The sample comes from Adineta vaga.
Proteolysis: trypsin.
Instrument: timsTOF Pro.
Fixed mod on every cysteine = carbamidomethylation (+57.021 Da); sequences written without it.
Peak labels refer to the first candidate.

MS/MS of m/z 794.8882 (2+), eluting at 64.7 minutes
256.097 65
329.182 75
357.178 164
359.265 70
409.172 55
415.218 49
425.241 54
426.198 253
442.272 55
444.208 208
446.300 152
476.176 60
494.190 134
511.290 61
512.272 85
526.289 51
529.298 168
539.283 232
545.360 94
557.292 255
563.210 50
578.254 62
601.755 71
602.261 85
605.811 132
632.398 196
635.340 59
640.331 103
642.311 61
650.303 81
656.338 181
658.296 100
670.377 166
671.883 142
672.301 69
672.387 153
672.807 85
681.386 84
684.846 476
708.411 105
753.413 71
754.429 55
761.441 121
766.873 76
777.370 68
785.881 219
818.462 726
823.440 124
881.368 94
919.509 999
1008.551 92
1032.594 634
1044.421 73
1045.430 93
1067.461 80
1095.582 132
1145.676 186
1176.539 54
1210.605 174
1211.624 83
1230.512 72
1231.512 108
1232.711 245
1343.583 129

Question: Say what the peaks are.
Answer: 359.27 [y3], 708.41 [y5], 823.44 [y6], 1008.55 [y8], 1095.58 [y9], 1210.61 [y10], 605.81 [y10(2+)], 656.34 [y11(2+)], 684.85 [y12(2+)], 494.19 [b5], 881.37 [b9], 1044.42 [b10], 1230.51 [b11], 1343.58 [b12], 672.30 [b12(2+)], 539.28 [y9-H2O(2+)], 476.18 [b5-H2O], 563.21 [b6-H2O], 785.88 [p-H2O(2+)], 672.81 [b12(2+) M+1], 1045.43 [b10 M+1], 1231.51 [b11 M+1]

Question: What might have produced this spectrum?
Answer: GYGTDSGKDYWLVK - 99%